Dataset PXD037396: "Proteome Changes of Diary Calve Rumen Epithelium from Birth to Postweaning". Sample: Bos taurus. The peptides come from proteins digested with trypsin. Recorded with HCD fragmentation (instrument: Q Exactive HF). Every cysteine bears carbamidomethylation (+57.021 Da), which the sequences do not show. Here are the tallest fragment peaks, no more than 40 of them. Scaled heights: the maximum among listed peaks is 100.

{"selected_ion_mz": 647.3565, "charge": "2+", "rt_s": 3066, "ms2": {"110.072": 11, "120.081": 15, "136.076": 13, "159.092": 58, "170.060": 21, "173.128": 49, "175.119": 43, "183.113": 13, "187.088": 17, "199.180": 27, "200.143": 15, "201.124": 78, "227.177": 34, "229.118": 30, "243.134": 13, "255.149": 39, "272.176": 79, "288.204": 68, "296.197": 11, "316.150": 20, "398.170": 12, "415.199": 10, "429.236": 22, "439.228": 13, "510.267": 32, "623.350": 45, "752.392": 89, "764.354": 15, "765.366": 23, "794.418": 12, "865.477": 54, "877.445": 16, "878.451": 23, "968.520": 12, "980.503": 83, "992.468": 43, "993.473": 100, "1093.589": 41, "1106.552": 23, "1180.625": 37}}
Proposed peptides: {"LSLDIEIATYR": 0.99}
Calculated monoisotopic mass: 1292.6976 Da | Precursor mass error: +0.6 ppm | Share of listed intensity explained: 50% | Backbone bonds with an ion: 9 of 10 | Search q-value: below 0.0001 | Source protein: Keratin, type II cytoskeletal 78 (KRT78, A6QNX5) | Order not fixed by the main ion series: T9-Y10
What each peak is:
* 136.076 = Imm-Y
* 173.128 = a2
* 175.119 = y1
* 183.113 = b2-H2O
* 201.124 = b2
* 229.118 = internal LD
* 243.134 = internal IE
* 296.197 = b3-H2O
* 316.150 = internal SLD
* 429.236 = b4
* 439.228 = y3
* 510.267 = y4
* 623.350 = y5
* 752.392 = y6
* 865.477 = y7
* 980.503 = y8
* 1093.589 = y9
* 1180.625 = y10